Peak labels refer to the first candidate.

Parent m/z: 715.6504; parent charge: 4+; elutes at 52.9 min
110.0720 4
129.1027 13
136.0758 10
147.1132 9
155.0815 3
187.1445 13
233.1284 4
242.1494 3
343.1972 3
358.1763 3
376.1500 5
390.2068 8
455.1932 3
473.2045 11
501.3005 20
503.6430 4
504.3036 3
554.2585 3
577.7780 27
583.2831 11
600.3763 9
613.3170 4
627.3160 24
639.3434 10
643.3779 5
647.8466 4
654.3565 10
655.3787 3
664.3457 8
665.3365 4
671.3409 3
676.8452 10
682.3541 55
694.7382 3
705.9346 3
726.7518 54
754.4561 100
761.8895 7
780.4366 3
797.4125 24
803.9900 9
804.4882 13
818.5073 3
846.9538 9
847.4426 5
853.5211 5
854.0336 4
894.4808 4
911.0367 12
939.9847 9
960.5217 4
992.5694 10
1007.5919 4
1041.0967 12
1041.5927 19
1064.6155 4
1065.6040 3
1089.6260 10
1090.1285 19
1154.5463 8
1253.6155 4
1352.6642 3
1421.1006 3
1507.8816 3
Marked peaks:
* 147.11 = y1 +K
* 501.30 = y5
* 600.38 = y6 +V
* 705.93 = y13^2
* 754.46 = y14^2 +P
* 803.99 = y15^2 +V
* 853.52 = y16^2 +V
* 911.04 = y17^2 +D
* 992.57 = y18^2 +Y
* 1041.10 = y19^2 +P
* 1089.63 = y20^2 +P
* 726.75 = y20^3
* 583.28 = b5
* 682.35 = b6 +V
* 390.21 = b7^2 +P
* 1154.55 = b10 +PYD
* 577.78 = b10^2
* 1253.62 = b11 +V
* 627.32 = b11^2
* 676.85 = b12^2 +V
* 129.10 = y1-18
* 242.15 = y5-18^2
* 664.35 = b6-18
* 654.36 = a6
* 155.08 = internal-GP
* 358.18 = internal-PPY
* 376.15 = internal-PYD
* 473.20 = internal-PPYD
* 671.34 = internal-PPYDVV
* 110.07 = imm(H)
* 136.08 = imm(Y)
* 804.49 = y15^2 isotope
* 1041.59 = y19^2 isotope
* 1090.13 = y20^2 isotope
Peptide matches:
1. KSTEHVPPYDVVPSMRPIILVGPSLK | 0.90
Modifications: none | Calculated mass: 2858.5728 Da | Error: -0.1 ppm | Explained intensity: 77% | Cleavages seen: 12 of 25 | From protein: Voltage-dependent L-type calcium channel subunit beta-1 (CACNB1, Q02641) | Stretches of unproven order: K1-H5, S14-L20, G22-L25

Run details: Source species: Homo sapiens. The experiment used HCD for fragmentation.